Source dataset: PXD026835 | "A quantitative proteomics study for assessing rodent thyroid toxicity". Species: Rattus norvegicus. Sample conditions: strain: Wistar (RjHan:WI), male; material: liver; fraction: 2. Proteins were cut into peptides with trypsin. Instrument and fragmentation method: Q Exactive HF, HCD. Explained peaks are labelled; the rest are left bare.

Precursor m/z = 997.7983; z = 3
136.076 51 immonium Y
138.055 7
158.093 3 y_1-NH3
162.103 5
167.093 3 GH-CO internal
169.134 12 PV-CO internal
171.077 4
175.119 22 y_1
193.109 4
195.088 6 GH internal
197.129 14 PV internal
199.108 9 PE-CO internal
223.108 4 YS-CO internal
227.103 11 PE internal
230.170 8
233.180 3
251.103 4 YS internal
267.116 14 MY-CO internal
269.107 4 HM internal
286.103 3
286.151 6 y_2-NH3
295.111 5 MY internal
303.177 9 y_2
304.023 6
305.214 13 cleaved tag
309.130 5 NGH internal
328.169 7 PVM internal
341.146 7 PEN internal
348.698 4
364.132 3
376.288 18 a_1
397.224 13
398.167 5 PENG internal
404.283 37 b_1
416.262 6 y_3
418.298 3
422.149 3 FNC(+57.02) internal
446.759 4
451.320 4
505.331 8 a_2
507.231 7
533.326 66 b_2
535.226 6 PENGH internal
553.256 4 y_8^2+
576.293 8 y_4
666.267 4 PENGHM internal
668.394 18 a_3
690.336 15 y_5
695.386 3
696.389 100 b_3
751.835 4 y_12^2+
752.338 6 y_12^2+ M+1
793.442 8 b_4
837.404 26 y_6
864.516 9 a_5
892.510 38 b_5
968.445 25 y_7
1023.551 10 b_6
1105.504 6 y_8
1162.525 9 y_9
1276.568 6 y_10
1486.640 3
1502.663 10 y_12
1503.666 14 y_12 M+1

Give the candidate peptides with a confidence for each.
(+304.21)-VEYPVMYSTDPENGHMFNC(+57.02)IQR
Chance of being right: 99%

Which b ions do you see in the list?
b1, b2, b3, b4, b5 and b6.

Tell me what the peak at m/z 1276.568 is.
The m/z 1276.568 peak is y_10, meaning the last 10 residues (NGHMFNCIQR), charge 1+.

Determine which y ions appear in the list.
y1, y2, y3, y4, y5, y6, y7, y8, y9, y10 and y12.